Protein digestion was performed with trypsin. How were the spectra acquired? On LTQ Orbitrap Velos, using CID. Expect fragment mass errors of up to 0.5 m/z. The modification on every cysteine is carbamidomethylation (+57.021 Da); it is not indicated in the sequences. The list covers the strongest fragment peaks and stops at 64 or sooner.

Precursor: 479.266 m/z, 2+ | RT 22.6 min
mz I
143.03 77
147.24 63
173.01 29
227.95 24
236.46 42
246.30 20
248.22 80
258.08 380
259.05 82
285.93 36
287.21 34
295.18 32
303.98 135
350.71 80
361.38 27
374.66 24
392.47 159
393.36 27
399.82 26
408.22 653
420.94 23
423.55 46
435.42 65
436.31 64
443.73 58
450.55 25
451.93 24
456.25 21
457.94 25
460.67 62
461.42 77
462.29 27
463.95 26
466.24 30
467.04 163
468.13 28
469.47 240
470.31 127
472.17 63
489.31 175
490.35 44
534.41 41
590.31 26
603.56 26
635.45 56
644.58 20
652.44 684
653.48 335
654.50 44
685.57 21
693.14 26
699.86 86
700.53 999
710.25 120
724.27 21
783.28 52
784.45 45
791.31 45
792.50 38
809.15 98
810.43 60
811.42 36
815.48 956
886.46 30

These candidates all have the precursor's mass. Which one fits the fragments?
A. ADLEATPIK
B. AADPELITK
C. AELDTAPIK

AADPELITK, choice B. b and y ions matched: 5 for A, 14 for B and 5 for C.

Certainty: 0.99
Peak annotations:
| m/z | ion |
|---|---|
| 143.03 | b2 |
| 147.24 | y1 |
| 248.22 | y2 |
| 258.08 | b3 |
| 350.71 | y6++ |
| 361.38 | y3 |
| 408.22 | y7++ |
| 466.24 | b5-H2O |
| 700.53 | y6 |
| 710.25 | b7 |
| 815.48 | y7 |
| 886.46 | y8 |